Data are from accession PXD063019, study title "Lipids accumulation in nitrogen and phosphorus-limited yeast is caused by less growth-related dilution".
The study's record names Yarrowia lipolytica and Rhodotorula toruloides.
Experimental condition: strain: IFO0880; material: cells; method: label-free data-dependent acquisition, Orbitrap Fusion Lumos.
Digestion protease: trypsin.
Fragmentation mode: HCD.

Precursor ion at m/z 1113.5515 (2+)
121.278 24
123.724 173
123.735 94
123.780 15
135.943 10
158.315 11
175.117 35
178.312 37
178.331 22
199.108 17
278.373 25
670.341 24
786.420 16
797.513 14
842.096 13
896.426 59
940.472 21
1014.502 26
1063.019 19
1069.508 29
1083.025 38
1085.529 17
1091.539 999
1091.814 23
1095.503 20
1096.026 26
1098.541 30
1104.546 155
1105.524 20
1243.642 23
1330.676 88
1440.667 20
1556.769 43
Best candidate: TPMPSRPESPGAMTPSINSLR
How sure: very likely
Modified residues: none; Elemental formula: C93H156N28O31S2; Monoisotopic mass: 2225.0933 Da; Precursor error: -2.2 ppm; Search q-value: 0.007; Neutral mass: 2225.088 Da; Stretches of unproven order: M3-R6, P7-E8, P10-T14, P15-L20
Peak annotations: 175.117 -> y1; 199.108 -> b2; 896.426 -> b8; 940.472 -> y18-NH3^2+; 1014.502 -> y19^2+; 1063.019 -> y20^2+; 1104.546 -> precursor-H2O^2+; 1243.642 -> y12; 1330.676 -> y13; 1440.667 -> b14; 1556.769 -> y15